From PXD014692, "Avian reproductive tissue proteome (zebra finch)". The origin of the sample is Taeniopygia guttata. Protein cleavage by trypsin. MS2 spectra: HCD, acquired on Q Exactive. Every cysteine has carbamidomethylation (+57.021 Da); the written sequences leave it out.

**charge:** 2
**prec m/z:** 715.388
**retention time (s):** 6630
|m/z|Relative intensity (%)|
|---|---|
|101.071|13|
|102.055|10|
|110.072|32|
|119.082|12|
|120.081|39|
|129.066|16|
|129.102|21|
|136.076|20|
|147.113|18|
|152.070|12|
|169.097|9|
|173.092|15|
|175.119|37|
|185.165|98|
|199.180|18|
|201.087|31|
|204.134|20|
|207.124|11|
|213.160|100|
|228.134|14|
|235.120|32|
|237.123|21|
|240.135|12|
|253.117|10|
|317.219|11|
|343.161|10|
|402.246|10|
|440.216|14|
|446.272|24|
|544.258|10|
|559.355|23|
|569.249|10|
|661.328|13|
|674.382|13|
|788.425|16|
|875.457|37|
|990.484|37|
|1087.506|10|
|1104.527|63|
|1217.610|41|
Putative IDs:
- VLLNDSNDLSALR (confidence 0.99)
Formula: C60H104N18O22
Intensity explained: 55%
Precursor neutral mass: 1428.761 Da
Peaks accounted for: {"213.160": "b2", "185.165": "a2", "1104.527": "y10", "1217.610": "y11", "990.484": "y9", "175.119": "y1", "875.457": "y8", "446.272": "y4", "559.355": "y5", "788.425": "y7", "228.134": "int(LN)", "674.382": "y6", "1087.506": "y10-NH3", "544.258": "y10-NH3²⁺", "343.161": "int(LND)"}